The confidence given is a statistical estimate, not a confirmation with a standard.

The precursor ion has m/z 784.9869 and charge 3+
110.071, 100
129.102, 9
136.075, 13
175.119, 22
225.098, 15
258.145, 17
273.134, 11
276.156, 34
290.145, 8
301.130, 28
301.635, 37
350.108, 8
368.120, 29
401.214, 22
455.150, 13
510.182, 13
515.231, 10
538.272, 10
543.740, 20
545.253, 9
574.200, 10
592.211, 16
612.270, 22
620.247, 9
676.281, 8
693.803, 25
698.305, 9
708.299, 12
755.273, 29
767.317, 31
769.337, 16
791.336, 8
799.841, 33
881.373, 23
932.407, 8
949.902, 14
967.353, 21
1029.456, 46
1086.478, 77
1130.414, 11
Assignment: DDHSHYPDYHGPYAC[Carbamidomethyl]HPER
Reliability: 0.99
Modified residues: carbamidomethylation on C15 | Molecular formula: C102H133N31O33S | Calculated monoisotopic mass: 2351.9403 Da | Backbone bonds with an ion: 15 of 18 | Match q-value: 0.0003 | Neutral mass: 2351.939 Da | Residues the ladder does not order: P7-D8, P17-E18
Annotated peaks: 110.071 (Imm-H); 1086.478 (y(9)); 1029.456 (y(8)); 799.841 (y(13)^2); 755.273 (b(6)); 368.120 (b(3)); 301.130 (int(HY)); 693.803 (y(11)^2); 881.373 (y(14)^2); 401.214 (y(3)); 175.119 (y(1)); 612.270 (y(10)^2); 967.353 (b(8)); 543.740 (y(9)^2); 592.211 (b(5)); 769.337 (y(6)); 225.098 (int(HS)); 949.902 (y(15)^2); 136.075 (Imm-Y); 455.150 (b(4)); 708.299 (y(17)^3); 273.134 (int(HY-CO)); 1130.414 (b(9)); 574.200 (b(5)-H2O); 515.231 (y(8)^2); 538.272 (y(4)); 698.305 (y(5)); 791.336 (y(13)-NH3^2); 932.407 (y(7)); 350.108 (b(3)-H2O)

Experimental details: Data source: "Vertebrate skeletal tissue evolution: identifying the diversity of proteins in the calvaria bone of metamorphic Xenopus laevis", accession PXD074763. Material from Xenopus laevis was analysed. Conditions of this sample: material: calvaria bone (frontoparietal); time: stage NF60 (metamorphic tadpole). Digested with trypsin. Instrument and fragmentation method: Q Exactive HF-X, HCD.